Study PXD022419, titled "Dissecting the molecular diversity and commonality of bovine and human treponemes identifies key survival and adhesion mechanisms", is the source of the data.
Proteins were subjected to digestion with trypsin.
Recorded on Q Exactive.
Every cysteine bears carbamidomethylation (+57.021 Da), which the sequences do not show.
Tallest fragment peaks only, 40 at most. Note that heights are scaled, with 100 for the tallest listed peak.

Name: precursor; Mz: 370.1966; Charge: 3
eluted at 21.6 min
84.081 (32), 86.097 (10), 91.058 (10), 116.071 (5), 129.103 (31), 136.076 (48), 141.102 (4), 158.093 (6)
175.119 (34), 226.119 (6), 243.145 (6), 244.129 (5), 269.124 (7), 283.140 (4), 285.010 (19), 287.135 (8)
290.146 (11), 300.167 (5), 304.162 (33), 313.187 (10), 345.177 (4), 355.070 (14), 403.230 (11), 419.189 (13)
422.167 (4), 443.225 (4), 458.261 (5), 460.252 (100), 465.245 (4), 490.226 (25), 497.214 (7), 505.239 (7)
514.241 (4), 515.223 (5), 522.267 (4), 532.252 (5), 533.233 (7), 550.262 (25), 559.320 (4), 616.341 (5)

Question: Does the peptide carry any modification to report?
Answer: Negative.

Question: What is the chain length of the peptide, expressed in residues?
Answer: 10 residues long.

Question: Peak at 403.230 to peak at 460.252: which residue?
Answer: The separation is 57.022, consistent with glycine (G) at residue mass 57.021.

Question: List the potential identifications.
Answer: KNSYGVGVER
Match probability: 99%
Lower-ranked matches: nothing close

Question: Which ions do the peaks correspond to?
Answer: y1+ 175.119, y2+ 304.162, y3+ 403.230, y4+ 460.252, y5+ 559.320, y6+ 616.341, b2+ 243.145, b5+ 550.262, y1-NH3+ 158.093, y2-NH3+ 287.135, y4-NH3+ 443.225, b2-NH3+ 226.119, b5-H2O+ 532.252, b5-NH3+ 533.233, a5+ 522.267, internal GVGV 313.187, internal NSYG 422.167, imm. K-NH3 84.081, imm. Y 136.076

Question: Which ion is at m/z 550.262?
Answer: The m/z 550.262 peak is b5+, meaning the first 5 residues (KNSYG), charge 1+.

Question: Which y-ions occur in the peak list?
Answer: y1, y2, y3, y4, y5 and y6.

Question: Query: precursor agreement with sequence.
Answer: Calculation gives m/z 370.1964, hence an error of +0.6 ppm.

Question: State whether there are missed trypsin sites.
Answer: The missed-cleavage count is 1, with no cut after K1.